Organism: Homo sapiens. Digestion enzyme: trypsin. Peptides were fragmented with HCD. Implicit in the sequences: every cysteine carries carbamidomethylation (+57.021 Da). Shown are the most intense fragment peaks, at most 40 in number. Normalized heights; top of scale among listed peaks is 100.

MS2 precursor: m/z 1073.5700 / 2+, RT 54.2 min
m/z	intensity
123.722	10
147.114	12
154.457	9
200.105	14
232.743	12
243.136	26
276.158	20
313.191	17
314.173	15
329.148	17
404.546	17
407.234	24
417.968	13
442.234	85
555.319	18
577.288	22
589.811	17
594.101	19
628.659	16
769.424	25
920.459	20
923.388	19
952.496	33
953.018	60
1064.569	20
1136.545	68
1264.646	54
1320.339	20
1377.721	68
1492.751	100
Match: LEAQLVDLKSELTETQ[+0.9840]AEK
Probability correct: 99%
Close rivals: none
PTMs: deamidation on Q16; Molecular formula: C92H156N22O36; Calculated mass: 2145.1053 Da; Intensity explained: 73%; Backbone bonds with an ion: 12 of 18; Source protein: Golgi-associated PDZ and coiled-coil motif-containing protein (GOPC, Q9HD26); Protein positions: 94-112; Taxon: Homo sapiens; Observed mass: 2145.125 Da
Peak assignments: 147.114 is y1, 200.105 is int AQ, 243.136 is b2, 276.158 is y2, 313.191 is int AQL, 314.173 is b3, 329.148 is int EAQ, 442.234 is b4, 555.319 is b5, 577.288 is y5, 769.424 is b7, 920.459 is y8, 952.496 is y17++, 1064.569 is p-H2O++, 1136.545 is y10, 1264.646 is y11, 1377.721 is y12, 1492.751 is y13